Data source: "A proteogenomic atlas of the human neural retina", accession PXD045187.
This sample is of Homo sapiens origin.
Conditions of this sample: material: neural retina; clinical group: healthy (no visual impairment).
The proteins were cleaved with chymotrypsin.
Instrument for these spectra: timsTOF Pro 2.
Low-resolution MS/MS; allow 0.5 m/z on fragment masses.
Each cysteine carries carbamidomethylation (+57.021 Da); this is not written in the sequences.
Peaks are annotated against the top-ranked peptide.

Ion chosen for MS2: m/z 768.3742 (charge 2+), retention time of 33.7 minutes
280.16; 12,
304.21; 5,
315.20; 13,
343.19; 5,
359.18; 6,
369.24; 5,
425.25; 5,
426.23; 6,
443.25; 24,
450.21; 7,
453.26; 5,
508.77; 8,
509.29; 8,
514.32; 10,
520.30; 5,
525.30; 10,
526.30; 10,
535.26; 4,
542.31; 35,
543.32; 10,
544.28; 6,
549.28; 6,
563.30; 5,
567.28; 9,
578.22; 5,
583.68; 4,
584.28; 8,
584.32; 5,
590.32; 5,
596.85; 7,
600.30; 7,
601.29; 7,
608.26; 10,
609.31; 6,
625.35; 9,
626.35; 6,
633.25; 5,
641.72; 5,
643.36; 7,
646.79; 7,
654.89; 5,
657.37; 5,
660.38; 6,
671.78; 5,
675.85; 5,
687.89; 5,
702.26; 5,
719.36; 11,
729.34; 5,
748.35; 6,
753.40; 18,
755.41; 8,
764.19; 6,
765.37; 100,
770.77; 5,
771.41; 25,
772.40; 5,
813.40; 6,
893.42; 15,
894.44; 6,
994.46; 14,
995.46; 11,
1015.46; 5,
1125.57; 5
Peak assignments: 280.16: y2, 567.28: y5, 765.37: y7, 893.42: y8, 994.46: y9, 315.20: b3, 443.25: b4, 542.31: b5, 643.36: b6, 771.41: b7, 1125.57: b11, 450.21: y4-H2O, 549.28: y5-H2O, 748.35: y7-NH3, 425.25: b4-H2O, 426.23: b4-NH3, 525.30: b5-NH3, 625.35: b6-H2O, 753.40: b7-H2O, 514.32: a5, 543.32: b5 13C, 772.40: b7 13C, 894.44: y8 13C, 995.46: y9 13C
Proposed peptides:
1. SNLQVTQPTVGMNF [0.99]
Mass error: -7.2 ppm
Source protein: Small ribosomal subunit protein eS17 (RPS17, P08708)
Taxon: Homo sapiens
Neutral mass: 1534.734 Da
Order not shown by the fragments: S1-L3, P8-T9, V10-G11, N13-F14